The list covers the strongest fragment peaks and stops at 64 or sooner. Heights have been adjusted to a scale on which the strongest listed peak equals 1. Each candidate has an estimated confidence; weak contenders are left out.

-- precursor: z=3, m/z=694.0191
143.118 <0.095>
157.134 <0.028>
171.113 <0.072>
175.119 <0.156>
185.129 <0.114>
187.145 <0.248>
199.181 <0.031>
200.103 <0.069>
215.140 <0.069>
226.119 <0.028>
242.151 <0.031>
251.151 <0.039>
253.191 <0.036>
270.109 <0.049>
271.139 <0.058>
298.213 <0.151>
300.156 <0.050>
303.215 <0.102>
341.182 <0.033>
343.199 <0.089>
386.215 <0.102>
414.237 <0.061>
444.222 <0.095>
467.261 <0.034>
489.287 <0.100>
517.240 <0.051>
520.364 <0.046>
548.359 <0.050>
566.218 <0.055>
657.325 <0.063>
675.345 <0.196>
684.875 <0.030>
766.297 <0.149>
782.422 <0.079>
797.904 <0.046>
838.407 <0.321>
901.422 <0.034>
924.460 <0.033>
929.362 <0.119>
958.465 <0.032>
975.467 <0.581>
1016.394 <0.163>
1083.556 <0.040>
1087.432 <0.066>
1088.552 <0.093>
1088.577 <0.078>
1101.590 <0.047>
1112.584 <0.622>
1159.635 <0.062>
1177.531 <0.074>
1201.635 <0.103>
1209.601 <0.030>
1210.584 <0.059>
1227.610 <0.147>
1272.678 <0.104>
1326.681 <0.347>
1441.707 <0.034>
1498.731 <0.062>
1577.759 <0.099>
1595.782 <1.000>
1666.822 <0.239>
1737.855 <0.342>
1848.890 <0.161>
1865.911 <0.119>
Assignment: TIQAAPGDVN[Deamidated]SSRPVAEPNR, confident, 98%
Mods: deamidation on N10
Formula: C86H142N28O32
Protein match: Sec-independent protein translocase protein TatA (tatAd, A0ABY3ZCD4)
Protein positions: 71-90
Observed mass: 2079.035 Da
Residues whose order the peaks leave open: T1-I2, S11-R13, P14-E17, P18-N19
Assigned peaks:
m/z 175.119: y1
m/z 386.215: y3
m/z 782.422: y7
m/z 1112.584: y10
m/z 1227.610: y11
m/z 1326.681: y12
m/z 1441.707: y13
m/z 1498.731: y14
m/z 1595.782: y15
m/z 1666.822: y16
m/z 1737.855: y17
m/z 1865.911: y18
m/z 215.140: b2
m/z 343.199: b3
m/z 414.237: b4
m/z 1209.601: y11-18
m/z 1210.584: y11-17
m/z 1577.759: y15-18
m/z 1848.890: y18-17
m/z 924.460: y18-18^2
m/z 467.261: b5-18
m/z 187.145: a2
m/z 143.118: internal VA-28
m/z 171.113: internal VA
m/z 200.103: internal QA
m/z 226.119: internal APG
m/z 242.151: internal IQ
m/z 270.109: internal PGD
m/z 271.139: internal QAA
m/z 300.156: internal VAE

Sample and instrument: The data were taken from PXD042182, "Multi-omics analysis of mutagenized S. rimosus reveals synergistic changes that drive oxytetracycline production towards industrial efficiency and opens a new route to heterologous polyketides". This one is from Streptomyces rimosus subsp. rimosus. Conditions of this sample: material: cells. The protease used was trypsin. Tandem mass spectra were obtained on Q Exactive HF. These are deconvoluted peaks, so an ion of higher charge, the precursor included, can appear at its 1+ m/z.